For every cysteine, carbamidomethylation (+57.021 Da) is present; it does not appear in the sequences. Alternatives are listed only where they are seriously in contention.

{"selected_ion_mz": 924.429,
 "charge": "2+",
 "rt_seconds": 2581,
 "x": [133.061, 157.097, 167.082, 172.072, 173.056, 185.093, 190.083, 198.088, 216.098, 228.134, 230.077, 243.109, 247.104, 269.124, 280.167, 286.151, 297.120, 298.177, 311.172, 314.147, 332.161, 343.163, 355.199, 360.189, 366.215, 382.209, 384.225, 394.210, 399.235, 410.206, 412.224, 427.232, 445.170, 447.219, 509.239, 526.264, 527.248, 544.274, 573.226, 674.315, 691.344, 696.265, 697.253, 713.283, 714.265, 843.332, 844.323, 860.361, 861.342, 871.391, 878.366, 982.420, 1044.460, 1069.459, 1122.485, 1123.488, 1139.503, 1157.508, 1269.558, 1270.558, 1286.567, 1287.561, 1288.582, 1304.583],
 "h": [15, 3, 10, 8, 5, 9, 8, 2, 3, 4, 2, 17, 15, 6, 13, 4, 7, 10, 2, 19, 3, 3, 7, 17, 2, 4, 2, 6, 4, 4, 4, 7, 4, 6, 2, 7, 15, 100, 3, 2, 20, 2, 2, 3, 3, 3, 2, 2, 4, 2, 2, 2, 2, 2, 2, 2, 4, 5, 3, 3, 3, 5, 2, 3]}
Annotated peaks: 133.061 -> y(1)+, 190.083 -> y(2)+, 247.104 -> y(3)+, 360.189 -> y(4)+, 447.219 -> y(5)+, 544.274 -> y(6)+, 691.344 -> y(7)+, 172.072 -> b(2)+, 243.109 -> b(3)+, 314.147 -> b(4)+, 427.232 -> b(5)+, 871.391 -> b(9)+, 1304.583 -> b(13)+, 173.056 -> y(2)-NH3+, 230.077 -> y(3)-NH3+, 343.163 -> y(4)-NH3+, 526.264 -> y(6)-H2O+, 527.248 -> y(6)-NH3+, 674.315 -> y(7)-NH3+, 297.120 -> b(4)-NH3+, 410.206 -> b(5)-NH3+, 982.420 -> b(10)-NH3+, 1069.459 -> b(11)-NH3+, 1139.503 -> b(12)-H2O+, 1287.561 -> b(13)-NH3+, 286.151 -> a(4)+, 399.235 -> a(5)+, 157.097 -> internal PS-CO, 167.082 -> internal PS-H2O, 185.093 -> internal PS, 198.088 -> internal NT-H2O, 216.098 -> internal NT, 228.134 -> internal IN, 280.167 -> internal PSL-H2O, 298.177 -> internal PSL, 332.161 -> internal FPS, 355.199 -> internal PSLG, 445.170 -> internal NTND
Proposed peptides:
- GNAAINTNDQSAFPSLGGN | 99%
Mods: none; Intensity explained: 83%; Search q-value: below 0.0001; Neutral mass: 1846.843 Da

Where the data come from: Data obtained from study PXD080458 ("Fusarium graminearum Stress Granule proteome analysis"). Material from Fusarium graminearum was analysed. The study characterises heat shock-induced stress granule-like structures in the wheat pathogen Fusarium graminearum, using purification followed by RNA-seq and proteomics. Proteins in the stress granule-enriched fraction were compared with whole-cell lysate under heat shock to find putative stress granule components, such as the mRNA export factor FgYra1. Stress granule-enriched fraction separated by SDS-PAGE; bands excised and trypsin digested; EASY-nLC-1000 with PepMap C18, 90 min gradient; Q Exactive, positive mode, data-dependent top-10 HCD. Experimental condition: extract: stress granule-enriched fraction. Digestion enzyme: trypsin. The spectra were recorded on Q Exactive.